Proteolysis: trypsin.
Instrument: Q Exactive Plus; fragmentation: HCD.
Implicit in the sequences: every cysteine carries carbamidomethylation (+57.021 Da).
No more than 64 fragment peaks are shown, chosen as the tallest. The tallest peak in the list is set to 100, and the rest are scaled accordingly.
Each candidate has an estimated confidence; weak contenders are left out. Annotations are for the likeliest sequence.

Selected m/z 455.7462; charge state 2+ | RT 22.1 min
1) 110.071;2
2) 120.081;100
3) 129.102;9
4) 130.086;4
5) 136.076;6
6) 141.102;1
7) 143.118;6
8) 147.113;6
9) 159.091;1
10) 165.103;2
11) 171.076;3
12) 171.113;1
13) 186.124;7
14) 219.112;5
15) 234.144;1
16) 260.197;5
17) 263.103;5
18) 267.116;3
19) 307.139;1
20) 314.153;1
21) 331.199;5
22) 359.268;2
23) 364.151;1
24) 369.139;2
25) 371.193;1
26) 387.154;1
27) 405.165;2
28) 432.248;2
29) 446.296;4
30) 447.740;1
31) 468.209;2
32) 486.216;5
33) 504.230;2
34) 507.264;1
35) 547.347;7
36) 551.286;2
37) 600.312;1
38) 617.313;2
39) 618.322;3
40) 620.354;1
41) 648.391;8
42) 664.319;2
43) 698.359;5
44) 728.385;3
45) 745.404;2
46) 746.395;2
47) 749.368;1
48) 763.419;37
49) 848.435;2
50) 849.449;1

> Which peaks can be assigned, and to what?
{"y1 +K": 147.113, "y2 +I": 260.197, "y3 +V": 359.268, "y4 +S": 446.296, "y5 +T": 547.347, "y6 +T": 648.391, "y7 +N(+0.98)": 763.419, "b2 +FN(+0.98)": 263.103, "b3 +T": 364.151, "y1-H2O": 129.102, "y1-NH3": 130.086, "y7-H2O": 745.404, "y7-NH3": 746.395, "internal-N(+0.98)TTS": 405.165, "immonium F": 120.081}

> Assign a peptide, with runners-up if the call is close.
FN(+0.98)TTSVIK
Estimated confidence: 99%